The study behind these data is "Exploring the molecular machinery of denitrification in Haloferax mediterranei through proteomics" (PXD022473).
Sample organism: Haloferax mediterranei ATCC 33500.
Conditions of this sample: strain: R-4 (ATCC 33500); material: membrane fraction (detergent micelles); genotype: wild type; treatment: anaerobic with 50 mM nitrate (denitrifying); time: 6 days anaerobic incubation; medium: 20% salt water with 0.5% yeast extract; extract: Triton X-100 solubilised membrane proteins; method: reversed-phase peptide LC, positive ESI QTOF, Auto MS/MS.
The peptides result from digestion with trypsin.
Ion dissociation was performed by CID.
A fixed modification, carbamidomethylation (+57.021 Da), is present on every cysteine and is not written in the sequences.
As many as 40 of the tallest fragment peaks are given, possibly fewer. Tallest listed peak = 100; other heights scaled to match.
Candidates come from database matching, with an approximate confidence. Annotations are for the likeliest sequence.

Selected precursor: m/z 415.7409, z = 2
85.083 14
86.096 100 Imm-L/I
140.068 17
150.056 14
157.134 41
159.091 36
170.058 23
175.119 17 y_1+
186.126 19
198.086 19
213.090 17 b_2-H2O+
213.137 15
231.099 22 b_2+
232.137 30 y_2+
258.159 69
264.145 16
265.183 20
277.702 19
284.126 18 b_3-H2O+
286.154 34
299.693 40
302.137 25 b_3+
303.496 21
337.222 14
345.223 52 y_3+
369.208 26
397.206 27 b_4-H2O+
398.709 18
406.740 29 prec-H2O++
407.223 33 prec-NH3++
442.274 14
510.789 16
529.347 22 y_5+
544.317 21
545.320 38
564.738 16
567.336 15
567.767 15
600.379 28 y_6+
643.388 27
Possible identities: {"ETALALGR": "firm, 99%"}
Mods: none
Elemental formula: C35H63N11O12
Explained intensity: 40%
Backbone bonds with an ion: 5 of 7
Observed mass: 829.467 Da
Residues the ladder does not order: E1-T2, L4-A5